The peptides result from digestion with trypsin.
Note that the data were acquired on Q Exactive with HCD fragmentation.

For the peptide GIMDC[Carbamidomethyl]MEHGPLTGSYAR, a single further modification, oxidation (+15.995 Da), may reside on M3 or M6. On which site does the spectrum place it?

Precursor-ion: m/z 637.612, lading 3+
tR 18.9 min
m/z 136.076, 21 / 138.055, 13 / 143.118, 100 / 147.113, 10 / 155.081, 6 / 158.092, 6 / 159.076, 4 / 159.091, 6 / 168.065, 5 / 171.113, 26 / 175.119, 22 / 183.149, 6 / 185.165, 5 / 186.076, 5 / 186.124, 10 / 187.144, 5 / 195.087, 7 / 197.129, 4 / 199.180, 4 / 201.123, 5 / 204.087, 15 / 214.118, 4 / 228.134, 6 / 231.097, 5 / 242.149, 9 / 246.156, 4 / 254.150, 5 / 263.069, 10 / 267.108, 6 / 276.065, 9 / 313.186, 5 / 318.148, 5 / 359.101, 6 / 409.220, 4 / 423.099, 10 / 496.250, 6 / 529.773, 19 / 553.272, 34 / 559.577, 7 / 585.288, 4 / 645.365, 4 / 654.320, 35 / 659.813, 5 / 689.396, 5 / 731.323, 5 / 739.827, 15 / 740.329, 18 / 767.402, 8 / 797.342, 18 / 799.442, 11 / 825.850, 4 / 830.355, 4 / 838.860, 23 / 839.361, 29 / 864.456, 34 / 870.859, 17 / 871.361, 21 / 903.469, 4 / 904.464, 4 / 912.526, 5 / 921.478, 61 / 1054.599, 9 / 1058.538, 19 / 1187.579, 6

M3 fits y12++ at 659.813, y13++ at 739.827 and y14++ at 797.342; the alternative, M6, fails to. The modification is on M3: GIM[Oxidation]DC[Carbamidomethyl]MEHGPLTGSYAR.

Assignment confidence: 99%
Peak annotations: 136.08 immonium Y, 143.12 a2, 155.08 internal GP, 158.09 y1-NH3, 159.08 internal TG, 171.11 b2, 175.12 y1, 195.09 internal HG, 246.16 y2, 254.15 b3-CH4SO, 263.07 internal M[Oxidation]D, 267.11 internal EH, 276.07 internal DC[Carbamidomethyl], 318.15 b3, 409.22 y3, 423.10 internal M[Oxidation]DC[Carbamidomethyl], 496.25 y4, 529.77 y10++, 553.27 y5, 585.29 y11-H2O++, 654.32 y6, 659.81 y12++, 739.83 y13++, 740.33 y13++ 13C, 767.40 y7, 797.34 y14++, 838.86 y15-CH4SO++, 839.36 y15-CH4SO++ 13C, 864.46 y8, 870.86 y15++, 871.36 y15++ 13C, 903.47 y9-H2O, 904.46 y9-H2O 13C, 921.48 y9, 1058.54 y10, 1187.58 y11